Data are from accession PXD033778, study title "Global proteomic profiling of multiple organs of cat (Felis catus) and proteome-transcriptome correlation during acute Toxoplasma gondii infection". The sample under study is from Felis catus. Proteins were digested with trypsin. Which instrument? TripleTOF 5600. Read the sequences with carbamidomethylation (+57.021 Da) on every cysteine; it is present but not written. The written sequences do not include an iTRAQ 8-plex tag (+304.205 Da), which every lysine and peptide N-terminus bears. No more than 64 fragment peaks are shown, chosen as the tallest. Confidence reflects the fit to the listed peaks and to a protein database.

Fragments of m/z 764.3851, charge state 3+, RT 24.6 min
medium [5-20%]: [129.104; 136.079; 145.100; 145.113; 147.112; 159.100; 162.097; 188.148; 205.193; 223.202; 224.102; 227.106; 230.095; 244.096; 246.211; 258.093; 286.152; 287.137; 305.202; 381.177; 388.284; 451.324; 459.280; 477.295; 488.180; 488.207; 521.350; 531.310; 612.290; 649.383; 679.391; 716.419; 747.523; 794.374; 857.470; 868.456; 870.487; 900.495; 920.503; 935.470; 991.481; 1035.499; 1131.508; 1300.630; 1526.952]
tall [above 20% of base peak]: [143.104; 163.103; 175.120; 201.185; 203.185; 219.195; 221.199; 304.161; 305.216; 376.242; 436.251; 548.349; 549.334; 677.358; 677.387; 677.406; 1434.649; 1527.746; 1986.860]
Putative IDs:
* MLQPCGPPADKPEEN (confidence 0.90)
Modified residues: only the fixed ones | Chemical formula: C84[13C]14H159N25[15N]2O31S2 | Calculated monoisotopic mass: 2290.1547 Da | Share of listed intensity explained: 19% | Bonds covered: 6 of 14 | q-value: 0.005 | Organism: Felis catus | Stretches of unproven order: P4-G6, P7-D10, P12-N15
Matched peaks:
244.096 → y2-H2O
436.251 → b1
488.207 → y4
521.350 → a2
549.334 → b2
677.387 → b3
920.503 → y5
991.481 → b6